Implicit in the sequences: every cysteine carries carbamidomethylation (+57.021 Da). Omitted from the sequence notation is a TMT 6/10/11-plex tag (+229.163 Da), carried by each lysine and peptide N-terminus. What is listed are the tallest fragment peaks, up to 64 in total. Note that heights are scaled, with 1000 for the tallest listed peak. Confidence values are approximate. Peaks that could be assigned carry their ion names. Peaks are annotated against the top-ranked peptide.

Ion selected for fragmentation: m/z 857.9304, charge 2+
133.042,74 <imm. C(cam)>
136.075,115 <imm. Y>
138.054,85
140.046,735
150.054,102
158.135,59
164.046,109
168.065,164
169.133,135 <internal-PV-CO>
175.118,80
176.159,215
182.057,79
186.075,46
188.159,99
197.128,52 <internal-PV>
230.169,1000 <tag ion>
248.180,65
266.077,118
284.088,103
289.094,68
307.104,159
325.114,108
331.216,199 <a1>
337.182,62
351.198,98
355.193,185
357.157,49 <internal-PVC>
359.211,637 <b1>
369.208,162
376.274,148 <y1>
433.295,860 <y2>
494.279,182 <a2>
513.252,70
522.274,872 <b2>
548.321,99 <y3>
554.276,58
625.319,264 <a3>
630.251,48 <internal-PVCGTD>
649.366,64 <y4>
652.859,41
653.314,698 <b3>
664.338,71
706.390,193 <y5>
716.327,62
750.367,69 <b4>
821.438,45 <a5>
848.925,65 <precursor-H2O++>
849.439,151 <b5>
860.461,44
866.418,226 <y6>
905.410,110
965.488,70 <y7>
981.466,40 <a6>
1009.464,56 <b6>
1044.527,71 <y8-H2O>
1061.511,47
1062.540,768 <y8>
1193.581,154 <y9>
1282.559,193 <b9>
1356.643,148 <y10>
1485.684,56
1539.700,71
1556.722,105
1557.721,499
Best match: EYMPVCGTDGK
Chance of being right: 99%
Mods: only the fixed ones | Chemical formula: C68[13C]8H121N15[15N]2O23S2 | Mass error: -0.5 ppm | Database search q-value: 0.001 | Measured neutral mass: 1713.846 Da | Cleavage: one end was not made by the enzyme

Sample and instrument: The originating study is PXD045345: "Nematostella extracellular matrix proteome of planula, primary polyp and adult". Sampled organism(s): Nematostella vectensis. Recorded for this sample: material: decellularized mesoglea (extracellular matrix). The protein sample was treated with trypsin for digestion. The mass spectrometer used for acquisition was Q Exactive.